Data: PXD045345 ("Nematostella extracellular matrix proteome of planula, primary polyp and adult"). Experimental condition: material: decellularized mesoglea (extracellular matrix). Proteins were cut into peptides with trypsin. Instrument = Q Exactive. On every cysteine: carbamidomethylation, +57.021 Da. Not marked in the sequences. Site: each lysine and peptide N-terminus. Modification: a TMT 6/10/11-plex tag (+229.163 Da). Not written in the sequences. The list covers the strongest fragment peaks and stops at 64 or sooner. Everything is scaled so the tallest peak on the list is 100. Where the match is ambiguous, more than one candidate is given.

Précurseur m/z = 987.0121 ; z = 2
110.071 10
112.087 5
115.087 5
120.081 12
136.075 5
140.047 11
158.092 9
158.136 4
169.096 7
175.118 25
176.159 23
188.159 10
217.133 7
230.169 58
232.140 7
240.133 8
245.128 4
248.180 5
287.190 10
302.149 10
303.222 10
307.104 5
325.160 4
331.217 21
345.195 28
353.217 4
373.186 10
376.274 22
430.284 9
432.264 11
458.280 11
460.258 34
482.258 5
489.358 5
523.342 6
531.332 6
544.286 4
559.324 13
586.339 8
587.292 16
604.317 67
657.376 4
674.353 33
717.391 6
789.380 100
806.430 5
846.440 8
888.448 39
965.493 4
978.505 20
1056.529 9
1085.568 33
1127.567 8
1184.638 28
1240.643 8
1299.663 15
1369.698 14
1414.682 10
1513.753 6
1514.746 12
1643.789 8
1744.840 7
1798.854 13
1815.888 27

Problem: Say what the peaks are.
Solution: 175.118 y1 | 232.140 y2 | 604.317 y5 | 846.440 y7 | 1085.568 y10 | 1184.638 y11 | 1299.663 y12 | 1414.682 y13 | 1513.753 y14 | 331.217 b1 | 460.258 b2 | 559.324 b3 | 674.353 b4 | 789.380 b5 | 888.448 b6 | 1056.529 b8 | 1127.567 b9 | 1369.698 b11 | 158.092 y1-NH3 | 587.292 y5-NH3 | 303.222 a1 | 432.264 a2 | 531.332 a3 | 169.096 int(PA) | 217.133 int(PF-CO) | 240.133 int(PAA) | 245.128 int(PF) | 353.217 int(PAAL) | 373.186 int(PFQ) | 482.258 int(PAALE) | 112.087 imm R-NH3 | 120.081 imm F | 230.169 cleaved tag

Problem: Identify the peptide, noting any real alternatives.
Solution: TEVDDVPAALEPFQGR (99%)

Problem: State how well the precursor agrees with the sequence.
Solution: Error in ppm: -0.4 (calculated m/z 987.0125).

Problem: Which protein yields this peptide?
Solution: Splicing factor 3B subunit 3 (NEMVEDRAFT_v1g238290, A7RHF3), residues 913 to 928.